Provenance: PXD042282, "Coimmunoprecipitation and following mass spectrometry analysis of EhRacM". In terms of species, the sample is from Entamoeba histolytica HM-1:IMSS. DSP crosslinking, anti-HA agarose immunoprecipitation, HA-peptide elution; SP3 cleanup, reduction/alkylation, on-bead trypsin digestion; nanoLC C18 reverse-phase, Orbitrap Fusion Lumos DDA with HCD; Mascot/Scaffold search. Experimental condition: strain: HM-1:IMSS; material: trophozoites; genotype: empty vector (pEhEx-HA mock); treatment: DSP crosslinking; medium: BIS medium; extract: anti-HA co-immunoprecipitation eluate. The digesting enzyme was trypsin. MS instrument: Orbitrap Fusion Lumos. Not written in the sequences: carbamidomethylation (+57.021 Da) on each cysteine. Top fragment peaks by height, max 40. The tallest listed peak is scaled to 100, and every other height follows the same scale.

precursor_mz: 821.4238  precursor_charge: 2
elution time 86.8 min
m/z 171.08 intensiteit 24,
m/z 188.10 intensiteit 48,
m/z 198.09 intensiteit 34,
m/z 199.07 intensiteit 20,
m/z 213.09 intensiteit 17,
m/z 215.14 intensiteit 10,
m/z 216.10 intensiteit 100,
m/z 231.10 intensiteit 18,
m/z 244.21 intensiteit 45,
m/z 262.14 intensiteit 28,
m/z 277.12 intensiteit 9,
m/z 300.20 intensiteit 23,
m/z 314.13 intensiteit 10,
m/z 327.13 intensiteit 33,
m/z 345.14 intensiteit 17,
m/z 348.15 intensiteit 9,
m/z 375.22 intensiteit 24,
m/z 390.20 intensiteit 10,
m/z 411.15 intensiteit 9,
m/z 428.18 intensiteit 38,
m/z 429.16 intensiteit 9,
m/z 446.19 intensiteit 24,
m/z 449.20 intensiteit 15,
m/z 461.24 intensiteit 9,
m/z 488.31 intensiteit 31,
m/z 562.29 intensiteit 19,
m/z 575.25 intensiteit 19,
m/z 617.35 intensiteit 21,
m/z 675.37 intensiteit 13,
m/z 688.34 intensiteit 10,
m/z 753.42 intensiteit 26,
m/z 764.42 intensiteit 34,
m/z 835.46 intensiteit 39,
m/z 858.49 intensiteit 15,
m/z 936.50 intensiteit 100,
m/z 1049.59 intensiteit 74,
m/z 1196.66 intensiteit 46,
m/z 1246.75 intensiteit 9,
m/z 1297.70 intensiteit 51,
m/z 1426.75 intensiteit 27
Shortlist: {"NTETFITAFELLDK": "99%"}
Modified residues: none; Chemical formula: C75H116N16O25; Cleavages seen: 11 of 13; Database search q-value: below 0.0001; Protein's organism: Entamoeba histolytica; Measured neutral mass: 1640.833 Da
Marked peaks:
m/z 936.50: y8+
m/z 216.10: b2+
m/z 1049.59: y9+
m/z 1297.70: y11+
m/z 188.10: a2+
m/z 1196.66: y10+
m/z 835.46: y7+
m/z 428.18: b4-H2O+
m/z 198.09: b2-H2O+
m/z 764.42: y6+
m/z 327.13: b3-H2O+
m/z 488.31: y4+
m/z 262.14: y2+
m/z 1426.75: y12+
m/z 446.19: b4+
m/z 375.22: y3+
m/z 617.35: y5+
m/z 199.07: b2-NH3+
m/z 575.25: b5-H2O+
m/z 231.10: internal TE
m/z 213.09: internal TE-H2O
m/z 345.14: b3+
m/z 449.20: internal TAFE
m/z 390.20: internal FEL
m/z 215.14: internal IT
m/z 348.15: internal AFE
m/z 277.12: internal FE
m/z 461.24: internal AFEL
m/z 429.16: b4-NH3+